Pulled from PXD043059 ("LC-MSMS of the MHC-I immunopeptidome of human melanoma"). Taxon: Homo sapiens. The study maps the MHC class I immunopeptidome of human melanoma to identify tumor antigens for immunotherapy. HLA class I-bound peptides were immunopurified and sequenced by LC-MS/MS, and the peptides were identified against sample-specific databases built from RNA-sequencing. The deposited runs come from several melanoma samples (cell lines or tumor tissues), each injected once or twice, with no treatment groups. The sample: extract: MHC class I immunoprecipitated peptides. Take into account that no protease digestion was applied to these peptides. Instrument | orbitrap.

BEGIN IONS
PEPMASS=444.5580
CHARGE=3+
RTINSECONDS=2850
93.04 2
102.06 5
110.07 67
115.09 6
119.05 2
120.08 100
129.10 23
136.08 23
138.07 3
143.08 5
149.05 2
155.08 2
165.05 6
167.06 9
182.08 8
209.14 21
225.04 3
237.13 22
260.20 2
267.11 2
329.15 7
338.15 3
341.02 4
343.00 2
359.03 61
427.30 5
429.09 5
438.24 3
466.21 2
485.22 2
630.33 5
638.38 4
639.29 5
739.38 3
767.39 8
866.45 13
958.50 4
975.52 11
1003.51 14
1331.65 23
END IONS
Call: HVKPGFAEHFY
P(correct): 0.90
PTMs: none
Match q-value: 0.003
Source protein: F-box only protein 11 (FBXO11, Q86XK2)
Order not shown by the fragments: H1-V2, K3-E8
Peak assignments: 102.06 (imm E); 110.07 (imm H); 120.08 (imm F); 136.08 (imm Y); 155.08 (PG internal); 182.08 (y1); 209.14 (a2); 237.13 (b2); 267.11 (EH internal); 329.15 (y2); 338.15 (AEH internal); 466.21 (y3); 485.22 (FAEH internal); 639.29 (PGFAEH internal); 866.45 (b8); 975.52 (a9); 1003.51 (b9); 1331.65 (prec)